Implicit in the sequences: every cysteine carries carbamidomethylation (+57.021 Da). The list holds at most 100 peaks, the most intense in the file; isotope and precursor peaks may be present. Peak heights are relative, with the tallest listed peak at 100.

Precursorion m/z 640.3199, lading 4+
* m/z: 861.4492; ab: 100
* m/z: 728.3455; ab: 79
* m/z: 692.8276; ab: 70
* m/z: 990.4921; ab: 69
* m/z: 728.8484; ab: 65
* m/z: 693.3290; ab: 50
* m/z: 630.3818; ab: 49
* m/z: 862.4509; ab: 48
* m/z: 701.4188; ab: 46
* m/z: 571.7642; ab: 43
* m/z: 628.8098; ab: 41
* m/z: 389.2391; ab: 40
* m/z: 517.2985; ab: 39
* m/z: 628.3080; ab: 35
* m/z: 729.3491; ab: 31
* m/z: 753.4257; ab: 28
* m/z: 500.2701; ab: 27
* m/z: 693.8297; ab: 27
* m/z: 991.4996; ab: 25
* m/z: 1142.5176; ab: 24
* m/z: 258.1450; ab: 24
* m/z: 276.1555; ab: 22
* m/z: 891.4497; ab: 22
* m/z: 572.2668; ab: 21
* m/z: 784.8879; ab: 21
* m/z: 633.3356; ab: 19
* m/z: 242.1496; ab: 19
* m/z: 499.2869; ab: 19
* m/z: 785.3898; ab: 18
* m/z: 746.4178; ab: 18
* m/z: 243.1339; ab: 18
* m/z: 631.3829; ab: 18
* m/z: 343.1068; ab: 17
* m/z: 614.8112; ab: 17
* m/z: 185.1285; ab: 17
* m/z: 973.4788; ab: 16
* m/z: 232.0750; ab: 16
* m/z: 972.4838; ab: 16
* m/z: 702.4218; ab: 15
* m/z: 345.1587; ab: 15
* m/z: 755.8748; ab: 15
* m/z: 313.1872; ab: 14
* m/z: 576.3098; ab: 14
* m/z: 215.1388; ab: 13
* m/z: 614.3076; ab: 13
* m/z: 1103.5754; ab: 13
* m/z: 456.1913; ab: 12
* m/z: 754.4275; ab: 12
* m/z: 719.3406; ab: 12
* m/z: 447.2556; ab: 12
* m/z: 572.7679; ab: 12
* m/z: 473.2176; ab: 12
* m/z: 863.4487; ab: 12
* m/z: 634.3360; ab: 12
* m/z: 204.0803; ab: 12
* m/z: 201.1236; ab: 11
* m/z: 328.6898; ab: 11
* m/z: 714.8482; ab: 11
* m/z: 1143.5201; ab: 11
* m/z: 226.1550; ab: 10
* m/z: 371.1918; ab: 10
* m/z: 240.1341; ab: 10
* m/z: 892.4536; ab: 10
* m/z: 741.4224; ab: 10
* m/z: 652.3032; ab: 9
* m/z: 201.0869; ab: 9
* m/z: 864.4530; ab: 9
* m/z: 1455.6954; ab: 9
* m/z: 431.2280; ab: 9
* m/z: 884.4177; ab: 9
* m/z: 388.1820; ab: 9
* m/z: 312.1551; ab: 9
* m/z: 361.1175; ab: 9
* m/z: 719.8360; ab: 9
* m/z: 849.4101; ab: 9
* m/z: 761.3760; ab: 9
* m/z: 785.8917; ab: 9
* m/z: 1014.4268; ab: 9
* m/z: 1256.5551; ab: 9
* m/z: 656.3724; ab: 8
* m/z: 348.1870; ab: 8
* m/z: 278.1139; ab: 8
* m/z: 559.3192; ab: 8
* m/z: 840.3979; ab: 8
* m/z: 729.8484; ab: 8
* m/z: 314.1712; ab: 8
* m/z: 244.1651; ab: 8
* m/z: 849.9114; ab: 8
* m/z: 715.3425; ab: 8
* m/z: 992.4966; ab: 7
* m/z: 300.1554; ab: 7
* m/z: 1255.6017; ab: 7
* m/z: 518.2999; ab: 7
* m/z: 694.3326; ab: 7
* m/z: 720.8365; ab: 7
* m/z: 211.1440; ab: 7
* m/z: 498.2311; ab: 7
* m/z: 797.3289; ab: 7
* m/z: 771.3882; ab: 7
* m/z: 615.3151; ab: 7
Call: KPERDEWGSGIEALECALQLEK
Est. probability: 0.99
PTMs: only the fixed ones
Theoretical neutral mass: 2557.2483 Da
Share of listed intensity explained: 79%
Backbone bonds with an ion: 12 of 21
From protein: Ferritin (LOC127351862, A0A8C4I394)
Species: Dicentrarchus labrax
Observed mass: 2557.250 Da
Residues the ladder does not order: K1-P2, E3-G10, E21-K22
Marked peaks: internal AL (185.13); internal EA (201.09); internal CA-CO (204.08); internal IE-CO (215.14); b2 (226.16); internal CA (232.08); internal LQ (242.15); internal IE (243.13); y2-H2O (258.15); y2 (276.16); internal GIE (300.16); internal ALQ (313.19); internal IEA (314.17); internal ECA-H2O (343.11); internal CAL (345.16); internal ECA (361.12); internal QLE (371.19); y3 (389.24); y7++ (431.23); internal CALQ (473.22); internal PERD (498.23); y4-H2O (499.29); y4-NH3 (500.27); y4 (517.30); y4 M+1 (518.30); b10++ (571.76); b10++ M+1 (572.27); b10++ M+2 (572.77); b11++ (628.31); b11++ M+1 (628.81); y5 (630.38); y5 M+1 (631.38); b12++ (692.83); b12++ M+1 (693.33); b12++ M+2 (693.83); b12++ M+3 (694.33); y6 (701.42); y6 M+1 (702.42); b13-H2O++ (719.34); b13-H2O++ M+1 (719.84); b13++ (728.35); b13++ M+1 (728.85); b13++ M+2 (729.35); b13++ M+3 (729.85); b14++ (784.89); b14++ M+1 (785.39); b14++ M+2 (785.89); b15-H2O++ (840.40); b15++ (849.41); b15++ M+1 (849.91); y7 (861.45); y7 M+1 (862.45); y7 M+2 (863.45); y7 M+3 (864.45); y8-H2O (972.48); y8-H2O M+1 (973.48); y8 (990.49); y8 M+1 (991.50); y8 M+2 (992.50); y9 (1103.58); b10 (1142.52); b10 M+1 (1143.52); b11 (1255.60); b13 (1455.70)

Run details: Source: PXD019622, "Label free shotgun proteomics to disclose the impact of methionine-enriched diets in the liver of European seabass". Material from Dicentrarchus labrax was analysed. Sample conditions: material: liver; time: 85 days of feeding. Peptides were produced with trypsin as the protease. The data come from Q Exactive.